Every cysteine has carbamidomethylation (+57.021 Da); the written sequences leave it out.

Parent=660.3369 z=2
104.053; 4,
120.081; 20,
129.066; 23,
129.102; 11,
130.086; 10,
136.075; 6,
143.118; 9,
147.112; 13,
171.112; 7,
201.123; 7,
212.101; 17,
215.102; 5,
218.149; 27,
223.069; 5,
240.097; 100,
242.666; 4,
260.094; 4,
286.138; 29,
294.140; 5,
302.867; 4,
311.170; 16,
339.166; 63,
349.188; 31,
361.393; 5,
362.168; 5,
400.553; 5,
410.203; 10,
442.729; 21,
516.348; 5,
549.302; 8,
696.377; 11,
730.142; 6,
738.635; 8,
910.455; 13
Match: [Gln->pyro-Glu]-QQVADVFSLMAK
How sure: 0.99
Formula: C59H94N14O18S
Calculated monoisotopic mass: 1318.6591 Da
Precursor mass error: +0.1 ppm
Backbone bonds with an ion: 8 of 11
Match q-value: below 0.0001
Source protein: Glycine reductase (HMPREF9195_01245, A0AA87NS86)
Order taken from the database: Q1-Q2, D5-V6, S8-L9
Peak assignments:
M immonium 104.053
F immonium 120.081
y1-18 129.102
y1-17 130.086
int. VA-28 143.118
y1 147.112
int. VA 171.112
y2-17 201.123
a2 212.101
int. DV 215.102
y2 218.149
b2-17 223.069
b2 240.097
int. VAD 286.138
a3 311.170
b3 339.166
y3 349.188
int. DVF 362.168
b4 410.203
y5 549.302
y6 696.377
y8 910.455

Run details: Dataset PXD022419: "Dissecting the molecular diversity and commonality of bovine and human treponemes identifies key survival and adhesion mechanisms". Conditions of this sample: material: cell pellet. Enzyme used for proteolysis: trypsin. Instrument used: Q Exactive.